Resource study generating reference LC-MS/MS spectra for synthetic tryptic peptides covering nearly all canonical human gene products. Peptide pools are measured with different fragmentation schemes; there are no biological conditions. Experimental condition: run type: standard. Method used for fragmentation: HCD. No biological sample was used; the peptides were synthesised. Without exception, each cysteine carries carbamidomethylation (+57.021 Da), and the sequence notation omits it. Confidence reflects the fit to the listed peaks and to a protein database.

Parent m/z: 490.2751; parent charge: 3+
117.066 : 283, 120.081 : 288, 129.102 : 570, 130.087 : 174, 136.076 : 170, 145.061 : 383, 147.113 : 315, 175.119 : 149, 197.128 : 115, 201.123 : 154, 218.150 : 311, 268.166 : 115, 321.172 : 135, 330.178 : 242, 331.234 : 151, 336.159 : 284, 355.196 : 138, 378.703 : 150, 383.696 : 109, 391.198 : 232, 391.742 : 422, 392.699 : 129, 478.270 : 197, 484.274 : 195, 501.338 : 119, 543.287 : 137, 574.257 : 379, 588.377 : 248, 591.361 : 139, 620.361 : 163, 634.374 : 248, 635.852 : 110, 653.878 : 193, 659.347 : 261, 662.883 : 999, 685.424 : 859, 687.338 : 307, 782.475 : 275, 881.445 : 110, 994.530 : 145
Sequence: GSGSERLPPSGLLAK
Est. probability: 0.99
Alternatives: none close
Chemical formula: C63H109N19O21
Backbone bonds with an ion: 10 of 14
Order not fixed by the main ion series: G1-S2, S4-R6, G11-L12
Annotated peaks:
| m/z | ion |
|---|---|
| 117.066 | a2 |
| 129.102 | y1-H2O |
| 130.087 | y1-NH3 |
| 145.061 | b2 |
| 147.113 | y1 |
| 201.123 | y2-NH3 |
| 218.150 | y2 |
| 331.234 | y3 |
| 355.196 | int PSGL |
| 383.696 | b8-H2O²⁺ |
| 391.742 | y8²⁺ |
| 392.699 | b8²⁺ |
| 484.274 | p-H2O³⁺ |
| 501.338 | y5 |
| 574.257 | b6 |
| 588.377 | y6 |
| 634.374 | y12²⁺ |
| 653.878 | y13-H2O²⁺ |
| 659.347 | a7 |
| 662.883 | y13²⁺ |
| 685.424 | y7 |
| 687.338 | b7 |
| 782.475 | y8 |
| 881.445 | b9 |